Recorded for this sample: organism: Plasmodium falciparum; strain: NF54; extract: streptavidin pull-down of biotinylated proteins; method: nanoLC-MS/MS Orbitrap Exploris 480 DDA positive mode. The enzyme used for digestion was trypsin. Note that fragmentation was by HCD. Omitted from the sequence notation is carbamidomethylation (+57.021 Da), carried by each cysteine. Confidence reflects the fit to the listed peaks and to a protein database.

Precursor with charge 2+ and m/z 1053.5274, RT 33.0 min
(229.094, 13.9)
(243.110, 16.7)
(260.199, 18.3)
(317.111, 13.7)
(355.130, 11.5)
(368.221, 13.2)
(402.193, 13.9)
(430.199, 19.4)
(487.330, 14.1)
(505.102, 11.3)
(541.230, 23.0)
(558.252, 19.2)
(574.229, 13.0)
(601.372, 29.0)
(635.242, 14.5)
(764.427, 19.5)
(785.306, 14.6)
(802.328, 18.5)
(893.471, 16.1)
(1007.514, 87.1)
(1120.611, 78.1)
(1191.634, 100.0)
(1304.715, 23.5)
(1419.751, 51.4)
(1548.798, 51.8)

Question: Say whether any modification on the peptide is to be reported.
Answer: No, none.

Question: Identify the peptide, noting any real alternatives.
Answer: LSDNQEDLALNEYNNIIK
Estimated probability: 99%

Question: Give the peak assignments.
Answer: 229.094 internal-NN; 243.110 internal-NQ; 260.199 y2; 317.111 internal-SDN; 430.199 b4; 487.330 y4; 541.230 b5-17; 558.252 b5; 601.372 y5; 764.427 y6; 785.306 b7-17; 802.328 b7; 893.471 y7; 1007.514 y8; 1120.611 y9; 1191.634 y10; 1304.715 y11; 1419.751 y12; 1548.798 y13

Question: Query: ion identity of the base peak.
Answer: The ion observed at m/z 1191.634 is y10. It represents the last 10 residues (ALNEYNNIIK), charge 1+.

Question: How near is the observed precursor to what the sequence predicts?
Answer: Using the theoretical m/z of 1053.5211, one obtains an error of +6.0 ppm.

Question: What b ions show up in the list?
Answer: b4, b5 and b7.